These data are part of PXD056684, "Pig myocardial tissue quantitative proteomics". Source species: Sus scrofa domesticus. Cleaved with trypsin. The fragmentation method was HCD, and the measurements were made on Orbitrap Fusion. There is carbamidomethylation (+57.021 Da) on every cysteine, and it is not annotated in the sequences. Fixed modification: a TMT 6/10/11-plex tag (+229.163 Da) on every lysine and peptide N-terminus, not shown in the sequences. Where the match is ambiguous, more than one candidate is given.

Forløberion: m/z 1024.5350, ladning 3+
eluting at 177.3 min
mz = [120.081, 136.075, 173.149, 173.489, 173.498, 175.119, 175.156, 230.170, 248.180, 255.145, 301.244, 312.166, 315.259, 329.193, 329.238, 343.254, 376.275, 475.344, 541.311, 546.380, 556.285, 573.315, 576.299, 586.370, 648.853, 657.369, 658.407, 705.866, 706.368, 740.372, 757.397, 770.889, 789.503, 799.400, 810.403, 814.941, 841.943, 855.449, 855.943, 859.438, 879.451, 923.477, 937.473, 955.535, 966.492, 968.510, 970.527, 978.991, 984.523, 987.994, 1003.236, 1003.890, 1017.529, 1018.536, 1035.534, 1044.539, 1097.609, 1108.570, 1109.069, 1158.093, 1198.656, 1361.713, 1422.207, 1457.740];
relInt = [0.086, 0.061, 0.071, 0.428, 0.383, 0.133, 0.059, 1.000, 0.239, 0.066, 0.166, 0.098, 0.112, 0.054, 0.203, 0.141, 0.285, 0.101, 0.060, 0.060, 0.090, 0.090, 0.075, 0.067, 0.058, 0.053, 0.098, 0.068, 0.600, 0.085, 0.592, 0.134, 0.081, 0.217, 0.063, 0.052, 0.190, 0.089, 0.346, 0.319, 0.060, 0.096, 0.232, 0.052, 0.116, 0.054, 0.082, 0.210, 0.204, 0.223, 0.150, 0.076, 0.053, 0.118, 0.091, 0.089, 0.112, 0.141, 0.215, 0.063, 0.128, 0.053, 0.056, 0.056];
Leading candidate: VSCAYKEDEGLYTIQVPSPFGPR 99%
PTMs: only the fixed ones
Molecular formula: C133[13C]8H217N31[15N]2O41S
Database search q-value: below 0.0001
Order not shown by the fragments: S2-C3, A4-Y5, K6-E7, P17-S18, P19-F20, G21-P22
Identified fragments: 120.081 (F immonium) | 136.075 (Y immonium) | 175.119 (y1) | 230.170 (tag ion) | 255.145 (y2-NH3) | 301.244 (a1) | 312.166 (y3-NH3) | 329.193 (y3) | 329.238 (b1) | 556.285 (y5-NH3) | 573.315 (y5) | 576.299 (b3) | 648.853 (b7(2+)) | 706.368 (b8(2+)) | 740.372 (y7-NH3) | 757.397 (y7) | 770.889 (b9(2+)) | 799.400 (b10(2+)) | 810.403 (b5) | 855.943 (b11(2+)) | 879.451 (y16-H2O(2+)) | 937.473 (b12(2+)) | 978.991 (b13-H2O(2+)) | 984.523 (y9) | 987.994 (b13(2+)) | 1018.536 (precursor-H2O(3+)) | 1035.534 (b14-H2O(2+)) | 1044.539 (b14(2+)) | 1097.609 (y10) | 1108.570 (b15(2+)) | 1109.069 (b15(2+) M+1) | 1158.093 (b16(2+)) | 1198.656 (y11) | 1361.713 (y12)